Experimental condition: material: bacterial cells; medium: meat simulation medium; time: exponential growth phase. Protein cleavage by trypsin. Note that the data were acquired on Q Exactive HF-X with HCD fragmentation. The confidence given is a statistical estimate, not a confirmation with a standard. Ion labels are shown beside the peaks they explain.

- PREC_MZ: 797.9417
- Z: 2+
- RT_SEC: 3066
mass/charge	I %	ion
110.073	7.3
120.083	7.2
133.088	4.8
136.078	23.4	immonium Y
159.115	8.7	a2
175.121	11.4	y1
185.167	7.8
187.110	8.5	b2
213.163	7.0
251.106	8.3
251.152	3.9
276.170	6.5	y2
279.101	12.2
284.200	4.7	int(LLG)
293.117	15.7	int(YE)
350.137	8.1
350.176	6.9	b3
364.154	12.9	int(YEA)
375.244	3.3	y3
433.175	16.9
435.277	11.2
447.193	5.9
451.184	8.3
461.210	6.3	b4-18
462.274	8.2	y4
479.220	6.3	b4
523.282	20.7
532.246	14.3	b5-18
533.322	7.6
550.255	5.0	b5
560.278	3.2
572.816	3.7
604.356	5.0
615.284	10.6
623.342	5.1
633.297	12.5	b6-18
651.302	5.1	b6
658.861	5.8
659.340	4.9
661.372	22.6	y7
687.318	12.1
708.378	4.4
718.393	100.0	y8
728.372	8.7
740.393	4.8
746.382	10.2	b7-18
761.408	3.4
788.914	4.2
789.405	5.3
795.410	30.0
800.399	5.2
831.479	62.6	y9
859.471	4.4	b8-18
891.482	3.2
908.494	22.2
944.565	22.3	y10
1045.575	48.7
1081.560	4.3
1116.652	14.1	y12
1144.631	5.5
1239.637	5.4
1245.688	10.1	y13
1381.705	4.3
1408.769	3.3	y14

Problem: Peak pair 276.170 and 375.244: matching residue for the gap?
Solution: Here the gap is 99.074, a match for valine (V) with its residue mass of 99.068.

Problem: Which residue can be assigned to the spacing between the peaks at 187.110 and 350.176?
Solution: The observed gap, 163.066, agrees with the residue mass of tyrosine (Y), 163.063.

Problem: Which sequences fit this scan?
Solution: SVYEATLLGGAASVTR
Match confidence: probable, 90%
Probably co-isolated: DYATVHISTGDIFR, 2+, precursor 797.91. Ions: b2 = 279.101; b3 = 350.137; y3 = 435.277; b6 = 687.318; y6 = 708.378; y7 = 795.410; b7 = 800.399; y8 = 908.494; y10 = 1144.631